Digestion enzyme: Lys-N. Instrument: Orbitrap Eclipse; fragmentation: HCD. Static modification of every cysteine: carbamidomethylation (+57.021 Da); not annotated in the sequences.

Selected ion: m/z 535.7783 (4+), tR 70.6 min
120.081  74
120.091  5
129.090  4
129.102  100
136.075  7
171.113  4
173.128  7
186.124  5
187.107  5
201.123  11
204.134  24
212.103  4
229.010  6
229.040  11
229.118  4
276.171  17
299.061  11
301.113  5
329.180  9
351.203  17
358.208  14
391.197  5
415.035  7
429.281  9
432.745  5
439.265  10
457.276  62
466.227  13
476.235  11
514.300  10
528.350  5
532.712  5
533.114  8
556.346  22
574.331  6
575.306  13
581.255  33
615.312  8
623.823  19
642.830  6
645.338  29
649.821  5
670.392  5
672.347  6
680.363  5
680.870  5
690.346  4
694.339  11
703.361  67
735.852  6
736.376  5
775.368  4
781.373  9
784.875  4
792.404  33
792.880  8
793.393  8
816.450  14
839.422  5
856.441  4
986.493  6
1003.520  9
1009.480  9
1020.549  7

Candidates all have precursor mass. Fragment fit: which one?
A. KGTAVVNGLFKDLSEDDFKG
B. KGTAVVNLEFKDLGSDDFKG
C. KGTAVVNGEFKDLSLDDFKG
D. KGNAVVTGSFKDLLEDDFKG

Choice C (KGTAVVNGEFKDLSLDDFKG). Matched b and y ion counts: 11 for A, 11 for B, 19 for C and 7 for D.

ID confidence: 99%
Fragment matches: Imm-F (120.081), internal AV (171.113), internal LS-CO (173.128), b2 (186.124), y2-NH3 (187.107), internal LS (201.123), y2 (204.134), internal DL (229.118), internal FK (276.171), internal NGE (301.113), internal GTAV (329.180), y3 (351.203), b4 (358.208), internal FKD (391.197), a5 (429.281), b5-H2O (439.265), b5 (457.276), y4 (466.227), a6 (528.350), b6 (556.346), y5 (581.255), b12-NH3++ (615.312), b12++ (623.823), y11++ (642.830), b7 (670.392), b13++ (680.363), b13++ 13C (680.870), y6 (694.339), y13++ (735.852), y7 (781.373), y14++ (792.880), b9-NH3 (839.422), b9 (856.441), b10-NH3 (986.493), b10 (1003.520), y9 (1009.480)